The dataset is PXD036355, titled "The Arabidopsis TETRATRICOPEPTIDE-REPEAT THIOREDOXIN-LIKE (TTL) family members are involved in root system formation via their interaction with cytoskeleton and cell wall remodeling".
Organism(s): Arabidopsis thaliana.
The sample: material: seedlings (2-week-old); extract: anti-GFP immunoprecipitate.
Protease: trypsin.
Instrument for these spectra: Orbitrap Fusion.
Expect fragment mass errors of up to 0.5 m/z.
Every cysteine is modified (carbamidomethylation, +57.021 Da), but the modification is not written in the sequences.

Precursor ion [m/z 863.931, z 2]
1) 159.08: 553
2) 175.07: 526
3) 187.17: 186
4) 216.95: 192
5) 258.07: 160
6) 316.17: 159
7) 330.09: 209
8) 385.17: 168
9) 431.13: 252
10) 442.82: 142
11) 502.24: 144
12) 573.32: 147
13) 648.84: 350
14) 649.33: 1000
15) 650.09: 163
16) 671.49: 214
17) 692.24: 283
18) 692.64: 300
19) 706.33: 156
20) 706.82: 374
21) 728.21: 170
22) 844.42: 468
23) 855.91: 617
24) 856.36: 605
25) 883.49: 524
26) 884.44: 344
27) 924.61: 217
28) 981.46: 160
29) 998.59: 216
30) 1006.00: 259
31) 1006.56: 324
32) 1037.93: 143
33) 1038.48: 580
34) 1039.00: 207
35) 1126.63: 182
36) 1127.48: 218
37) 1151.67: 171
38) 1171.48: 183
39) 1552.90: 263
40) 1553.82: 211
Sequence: WEDAVKDYEFLRR
Confidence: firm
Bond coverage: 7 of 12 | Neutral mass: 1725.847 Da | Order not shown by the fragments: W1-E2, Y8-R12
Marked peaks: 175.07 (y1) | 316.17 (b2) | 431.13 (b3) | 502.24 (b4) | 573.32 (a5 or y4-H2O) | 649.33 (y10++) | 706.82 (y11++) | 844.42 (b7) | 855.91 (prec-NH3++) | 883.49 (y6) | 884.44 (y6 isotope) | 981.46 (y7-NH3) | 998.59 (y7) | 1126.63 (y8) | 1552.90 (b12) | 1553.82 (b12 isotope)